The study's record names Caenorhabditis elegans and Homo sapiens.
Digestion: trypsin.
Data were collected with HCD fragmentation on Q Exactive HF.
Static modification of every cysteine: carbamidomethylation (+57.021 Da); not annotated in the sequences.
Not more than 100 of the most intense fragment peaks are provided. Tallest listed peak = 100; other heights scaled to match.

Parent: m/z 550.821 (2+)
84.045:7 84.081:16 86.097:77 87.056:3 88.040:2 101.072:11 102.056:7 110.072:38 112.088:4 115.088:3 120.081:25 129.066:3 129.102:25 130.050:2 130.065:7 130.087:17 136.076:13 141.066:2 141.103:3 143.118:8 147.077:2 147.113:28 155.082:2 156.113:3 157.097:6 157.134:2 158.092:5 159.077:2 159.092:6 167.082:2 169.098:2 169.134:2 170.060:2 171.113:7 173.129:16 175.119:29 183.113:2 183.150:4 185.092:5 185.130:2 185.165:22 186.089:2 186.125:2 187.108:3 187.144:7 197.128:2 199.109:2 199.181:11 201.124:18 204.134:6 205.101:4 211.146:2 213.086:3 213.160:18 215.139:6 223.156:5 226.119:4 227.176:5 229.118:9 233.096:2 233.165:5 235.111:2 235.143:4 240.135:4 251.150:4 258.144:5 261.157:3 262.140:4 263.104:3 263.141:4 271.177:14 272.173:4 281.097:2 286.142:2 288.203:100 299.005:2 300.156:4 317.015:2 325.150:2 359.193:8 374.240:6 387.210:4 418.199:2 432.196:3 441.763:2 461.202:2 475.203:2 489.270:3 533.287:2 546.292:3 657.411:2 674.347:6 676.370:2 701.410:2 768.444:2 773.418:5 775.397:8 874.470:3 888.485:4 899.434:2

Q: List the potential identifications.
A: VLITGAGN(deam)GLGK
Match probability: 99%
Also possible: none

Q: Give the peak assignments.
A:
y1	147.113
y2	204.134
y4	374.240
y5	489.270
y6	546.292
y8	674.347
y9	775.397
y10	888.485
b2	213.160
y1-H2O	129.102
y1-NH3	130.087
y2-H2O	186.125
y2-NH3	187.108
a2	185.165
GAG internal	186.089
N(deam)GL internal	286.142
immonium K-NH3	84.081
immonium L/I	86.097

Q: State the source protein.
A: Short-chain dehydrogenase/reductase 3 (dhs-4, O18030, Caenorhabditis elegans), residues 43 to 54.

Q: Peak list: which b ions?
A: b2.